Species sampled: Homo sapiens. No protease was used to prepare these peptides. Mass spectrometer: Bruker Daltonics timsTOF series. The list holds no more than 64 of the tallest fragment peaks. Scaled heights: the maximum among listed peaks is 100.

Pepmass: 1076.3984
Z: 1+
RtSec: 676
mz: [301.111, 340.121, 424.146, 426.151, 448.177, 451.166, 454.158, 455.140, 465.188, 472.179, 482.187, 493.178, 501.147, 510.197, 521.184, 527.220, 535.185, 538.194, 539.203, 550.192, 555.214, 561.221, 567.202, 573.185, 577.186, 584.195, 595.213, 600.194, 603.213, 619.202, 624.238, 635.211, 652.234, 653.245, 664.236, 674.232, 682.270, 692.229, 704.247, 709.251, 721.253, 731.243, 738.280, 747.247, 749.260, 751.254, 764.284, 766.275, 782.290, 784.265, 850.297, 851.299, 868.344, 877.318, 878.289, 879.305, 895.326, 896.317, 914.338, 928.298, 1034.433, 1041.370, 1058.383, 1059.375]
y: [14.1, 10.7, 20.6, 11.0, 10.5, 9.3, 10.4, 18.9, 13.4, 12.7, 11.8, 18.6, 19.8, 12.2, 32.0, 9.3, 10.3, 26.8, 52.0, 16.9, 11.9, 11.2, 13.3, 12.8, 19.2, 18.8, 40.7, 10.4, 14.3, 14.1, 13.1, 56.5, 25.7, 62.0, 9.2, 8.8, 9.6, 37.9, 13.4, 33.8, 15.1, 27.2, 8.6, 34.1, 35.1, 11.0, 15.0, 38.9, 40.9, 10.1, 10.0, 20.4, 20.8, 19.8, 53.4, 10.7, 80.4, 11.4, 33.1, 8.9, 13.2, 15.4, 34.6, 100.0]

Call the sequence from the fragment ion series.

Converting the precursor at m/z 1076.3984 (1+) to neutral mass gives 1075.391 Da.

The y ions, taken from the C-terminus, build up from water plus a proton (19.018):
y 482.187: +463.169 = a gap that this step does not resolve
y 539.203: +57.016 = G
y 653.245: +114.042 = N
y 782.290: +129.045 = E
From the final y ion to the whole peptide (MH+): 294.11 = a gap, perhaps F + M(+15.99), or M + Y

b series, reading in from the N-terminus, initial value a proton (1.007):
b 424.146: +423.139 = a gap that this step does not resolve
b 538.194: +114.048 = N
b 595.213: +57.019 = G
b 652.234: +57.021 = G
b 709.251: +57.017 = G
b 766.275: +57.024 = G
b 895.326: +129.051 = E
The gap from the last b ion to the whole peptide (MH+, less water) is 163.06, which corresponds to Y

From these steps alone: <294.11>ENGGGGEY.

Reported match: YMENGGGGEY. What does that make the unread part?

294.11: YM, 294.104 by calculation
Its calculated mass is 1075.392 Da, and the precursor gives 1075.391.

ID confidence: firm
Peak assignments:
int. ENG 301.111
b3+ 424.146
y5+ 482.187
a4+ 510.197
y6-H2O+ 521.184
b4+ 538.194
y6+ 539.203
b5+ 595.213
a6+ 624.238
b6-NH3+ 635.211
b6+ 652.234
y7+ 653.245
b7-NH3+ 692.229
b7+ 709.251
a8+ 738.280
b8-NH3+ 749.260
y8-H2O+ 764.284
b8+ 766.275
y8+ 782.290
b9-H2O+ 877.318
b9-NH3+ 878.289
b9-NH3+ iso1 879.305
b9+ 895.326
y9-NH3+ 896.317
precursor-H2O+ 1058.383
precursor-NH3+ 1059.375